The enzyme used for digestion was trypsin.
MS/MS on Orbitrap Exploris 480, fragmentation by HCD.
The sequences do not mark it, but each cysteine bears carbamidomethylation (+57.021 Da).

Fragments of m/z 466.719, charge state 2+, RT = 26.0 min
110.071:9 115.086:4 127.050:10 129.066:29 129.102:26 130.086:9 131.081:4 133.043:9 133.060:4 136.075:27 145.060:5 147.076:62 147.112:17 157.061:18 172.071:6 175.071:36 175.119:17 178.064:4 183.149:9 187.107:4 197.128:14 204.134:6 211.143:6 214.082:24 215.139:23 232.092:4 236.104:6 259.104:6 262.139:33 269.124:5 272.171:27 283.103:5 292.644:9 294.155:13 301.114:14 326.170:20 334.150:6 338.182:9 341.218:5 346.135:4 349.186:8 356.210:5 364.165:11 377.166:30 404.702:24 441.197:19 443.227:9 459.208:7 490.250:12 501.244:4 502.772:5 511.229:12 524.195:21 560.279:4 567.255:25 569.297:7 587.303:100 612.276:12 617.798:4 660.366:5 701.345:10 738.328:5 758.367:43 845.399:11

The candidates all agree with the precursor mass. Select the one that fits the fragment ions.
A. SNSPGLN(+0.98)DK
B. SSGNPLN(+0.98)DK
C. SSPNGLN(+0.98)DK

SSGNPLN(+0.98)DK (B). Matched ions (b and y): 5 for A, 12 for B and 7 for C.

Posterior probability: 99%
Fragment ions:
mz,ion
147.112,y_1
262.139,y_2
377.166,y_3
490.250,y_4
587.303,y_5
294.155,y_5(2+)
701.345,y_6
758.367,y_7
845.399,y_8
175.071,b_2
232.092,b_3
346.135,b_4
129.102,y_1-18
130.086,y_1-17
569.297,y_5-18
157.061,b_2-18
214.082,b_3-18
147.076,a_2
127.050,SG-18 internal
145.060,SG internal
172.071,GN internal
183.149,PL-28 internal
211.143,PL internal
259.104,SGN internal
269.124,GNP internal
326.170,PLN(+0.98) internal
441.197,PLN(+0.98)D internal